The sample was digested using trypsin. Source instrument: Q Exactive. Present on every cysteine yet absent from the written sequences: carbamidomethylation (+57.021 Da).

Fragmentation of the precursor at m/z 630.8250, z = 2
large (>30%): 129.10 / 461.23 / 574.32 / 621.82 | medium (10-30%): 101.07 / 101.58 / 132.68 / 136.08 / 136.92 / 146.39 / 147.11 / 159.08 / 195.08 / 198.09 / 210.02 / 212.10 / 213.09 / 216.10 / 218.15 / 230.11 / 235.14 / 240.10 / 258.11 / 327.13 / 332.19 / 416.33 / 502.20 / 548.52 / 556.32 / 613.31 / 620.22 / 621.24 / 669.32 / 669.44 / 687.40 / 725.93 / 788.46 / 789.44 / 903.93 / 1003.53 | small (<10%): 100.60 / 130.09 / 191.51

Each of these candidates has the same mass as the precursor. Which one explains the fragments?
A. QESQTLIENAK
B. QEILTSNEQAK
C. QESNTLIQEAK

Best fit: A
The b and y ion matches total 9 for A, 4 for B and 4 for C.

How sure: almost certain
Labelled peaks: 101.07 a1 | 129.10 y1-H2O | 130.09 y1-NH3 | 147.11 y1 | 198.09 internal SQ-H2O | 216.10 internal SQ | 218.15 y2 | 230.11 a2 | 240.10 b2-H2O | 258.11 b2 | 327.13 b3-H2O | 332.19 y3 | 461.23 y4 | 556.32 y5-H2O | 574.32 y5 | 621.82 precursor-H2O^2+ | 669.32 b6-H2O | 687.40 y6 | 788.46 y7 | 1003.53 y9